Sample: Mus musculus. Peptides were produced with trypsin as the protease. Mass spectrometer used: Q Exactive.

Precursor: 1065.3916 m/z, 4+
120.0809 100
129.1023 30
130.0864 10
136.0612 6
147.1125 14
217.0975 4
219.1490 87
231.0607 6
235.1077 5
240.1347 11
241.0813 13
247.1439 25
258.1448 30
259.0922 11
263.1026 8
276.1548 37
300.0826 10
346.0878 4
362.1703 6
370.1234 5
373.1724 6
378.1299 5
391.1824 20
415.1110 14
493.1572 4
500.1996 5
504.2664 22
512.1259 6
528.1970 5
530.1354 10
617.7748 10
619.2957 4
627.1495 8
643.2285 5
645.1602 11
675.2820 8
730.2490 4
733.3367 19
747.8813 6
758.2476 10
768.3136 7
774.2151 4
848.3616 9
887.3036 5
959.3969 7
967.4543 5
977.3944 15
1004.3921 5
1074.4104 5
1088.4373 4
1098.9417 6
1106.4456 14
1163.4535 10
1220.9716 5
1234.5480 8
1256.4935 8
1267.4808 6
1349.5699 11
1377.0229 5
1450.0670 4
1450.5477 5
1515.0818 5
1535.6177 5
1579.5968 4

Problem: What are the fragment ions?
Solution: 120.08: immonium F | 219.15: a2+ | 276.15: y2+ | 258.14: y2-H2O+ | 129.10: y1-H2O+ | 247.14: b2+ | 504.27: y4+ | 391.18: y3+ | 733.34: y6+ | 977.39: y8+ | 1106.45: y9+ | 147.11: y1+ | 241.08: internal EE-H2O | 259.09: internal EE | 1349.57: y11+ | 617.77: y10++ | 130.09: y1-NH3+ | 1163.45: y19++ | 848.36: y7+ | 263.10: internal FD | 1256.49: y21++ | 675.28: y11++ | 1234.55: y10+ | 768.31: y13++ | 959.40: y8-H2O+ | 373.17: y3-H2O+ | 362.17: b3+ | 1098.94: y18++ | 231.06: internal DD | 235.11: internal FD-CO | 378.13: internal FDD | 1220.97: y20++ | 1004.39: b9-H3PO4+ | 1535.62: y13+ | 1377.02: y23-NH3++ | 1088.44: y9-H2O+ | 619.30: y5+ | 1450.07: y24++ | 346.09: internal DDD | 493.16: internal FDDD

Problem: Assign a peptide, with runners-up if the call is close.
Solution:
1. VFDDDS(+79.97)DDIEEEEEADEKEC(+57.02)EDADDKEEDNDIDEK [0.99]

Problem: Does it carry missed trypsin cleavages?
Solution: The missed-cleavage count is 2, with no cut after K18 and K26.

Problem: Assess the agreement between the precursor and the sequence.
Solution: Calculated m/z 1065.3919 implies an error of -0.3 ppm.

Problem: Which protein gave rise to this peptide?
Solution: 17S U2 SnRNP complex component HTATSF1 (Htatsf1, Q8BGC0), residues 640 to 674.